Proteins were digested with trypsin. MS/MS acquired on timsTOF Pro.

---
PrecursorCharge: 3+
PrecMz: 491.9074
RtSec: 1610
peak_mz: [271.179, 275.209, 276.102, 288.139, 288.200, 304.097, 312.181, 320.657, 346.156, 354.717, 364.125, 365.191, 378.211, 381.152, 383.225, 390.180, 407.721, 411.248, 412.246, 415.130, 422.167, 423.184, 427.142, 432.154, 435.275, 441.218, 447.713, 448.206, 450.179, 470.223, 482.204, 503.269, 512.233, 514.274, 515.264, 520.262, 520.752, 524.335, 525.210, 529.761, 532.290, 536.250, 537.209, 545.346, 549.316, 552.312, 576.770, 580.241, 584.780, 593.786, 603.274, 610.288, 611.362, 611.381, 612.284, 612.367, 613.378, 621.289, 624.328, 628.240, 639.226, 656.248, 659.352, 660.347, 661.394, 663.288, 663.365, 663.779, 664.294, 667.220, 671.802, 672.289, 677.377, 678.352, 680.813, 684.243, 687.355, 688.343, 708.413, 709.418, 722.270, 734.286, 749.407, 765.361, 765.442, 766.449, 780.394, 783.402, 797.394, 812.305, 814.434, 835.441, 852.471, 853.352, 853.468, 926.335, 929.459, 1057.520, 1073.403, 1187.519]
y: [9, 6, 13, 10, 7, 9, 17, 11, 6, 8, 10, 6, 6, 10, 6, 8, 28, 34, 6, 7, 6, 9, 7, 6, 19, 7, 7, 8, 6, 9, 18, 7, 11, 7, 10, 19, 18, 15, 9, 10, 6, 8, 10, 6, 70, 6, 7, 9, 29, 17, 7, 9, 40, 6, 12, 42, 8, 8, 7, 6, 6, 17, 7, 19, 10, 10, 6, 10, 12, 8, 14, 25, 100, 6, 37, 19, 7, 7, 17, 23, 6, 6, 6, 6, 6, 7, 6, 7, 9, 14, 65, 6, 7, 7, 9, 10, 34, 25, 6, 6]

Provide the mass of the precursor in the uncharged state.
Neutral mass: 1472.700 Da; formula: (m/z − 1.00728) × 3.

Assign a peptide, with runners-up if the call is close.
- IC(+71.04)EQDHQNFLR (prob. 99%)

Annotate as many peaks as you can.
288.200  y2 +LR
435.275  y3 +F
549.316  y4 +N
677.377  y5 +Q
814.434  y6 +H
407.721  y6++
929.459  y7 +D
1057.520  y8 +Q
593.786  y9++ +E
680.813  y10++ +C(+71.04)
288.139  b2 +IC(+71.04)
271.179  y2-NH3
532.290  y4-NH3
660.347  y5-NH3
520.262  y8-H2O++
520.752  y8-NH3++
584.780  y9-H2O++
671.802  y10-H2O++
672.289  y10-NH3++
276.102  int. C(+71.04)E-CO
304.097  int. C(+71.04)E
381.152  int. QDH
390.180  int. QNF
432.154  int. C(+71.04)EQ

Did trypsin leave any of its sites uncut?
No.